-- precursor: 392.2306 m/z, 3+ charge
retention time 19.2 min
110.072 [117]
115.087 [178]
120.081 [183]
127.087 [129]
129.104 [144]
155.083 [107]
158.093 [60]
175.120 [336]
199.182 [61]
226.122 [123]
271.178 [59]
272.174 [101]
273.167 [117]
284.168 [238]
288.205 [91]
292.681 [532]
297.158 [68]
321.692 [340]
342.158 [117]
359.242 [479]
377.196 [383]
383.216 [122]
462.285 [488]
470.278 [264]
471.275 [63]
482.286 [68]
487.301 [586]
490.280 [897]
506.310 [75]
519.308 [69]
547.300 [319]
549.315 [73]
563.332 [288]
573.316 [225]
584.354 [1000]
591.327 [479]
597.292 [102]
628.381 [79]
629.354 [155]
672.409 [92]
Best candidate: RYGLTPQALR
Probability correct: 99%
Molecular formula: C52H87N17O14
Theoretical neutral mass: 1173.6618 Da
Mass error: +6.9 ppm
Share of listed intensity explained: 70%
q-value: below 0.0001
Source protein: Clp protease ClpC (C3Y92_06035, A0A4P6HI48)
Position in protein: 231-240
Precursor neutral mass: 1173.670 Da
Order not shown by the fragments: R1-G3
Marked peaks:
110.072 [117] = none
115.087 [178] = none
120.081 [183] = none
127.087 [129] = none
129.104 [144] = none
155.083 [107] = none
158.093 [60] = y1-NH3
175.120 [336] = y1
199.182 [61] = none
226.122 [123] = int PQ
271.178 [59] = y2-NH3
272.174 [101] = none
273.167 [117] = none
284.168 [238] = y5-NH3^2
288.205 [91] = y2
292.681 [532] = y5^2
297.158 [68] = int PQA
321.692 [340] = none
342.158 [117] = none
359.242 [479] = y3
377.196 [383] = b3
383.216 [122] = none
462.285 [488] = a4
470.278 [264] = y4-NH3
471.275 [63] = none
482.286 [68] = none
487.301 [586] = y4
490.280 [897] = b4
506.310 [75] = none
519.308 [69] = none
547.300 [319] = none
549.315 [73] = none
563.332 [288] = a5
573.316 [225] = b5-H2O
584.354 [1000] = y5
591.327 [479] = b5
597.292 [102] = none
628.381 [79] = none
629.354 [155] = none
672.409 [92] = none

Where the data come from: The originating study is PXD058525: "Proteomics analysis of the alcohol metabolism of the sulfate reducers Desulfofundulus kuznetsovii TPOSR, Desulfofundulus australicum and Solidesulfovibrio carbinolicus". Experimental condition: material: cells; genotype: wild type; treatment: electron donor: methanol; dose: 20 mM; medium: sulfate basal medium with cobalt and vitamin B12; time: mid-exponential phase. The protein sample was treated with trypsin for digestion. Acquired on Orbitrap Exploris 480 with HCD.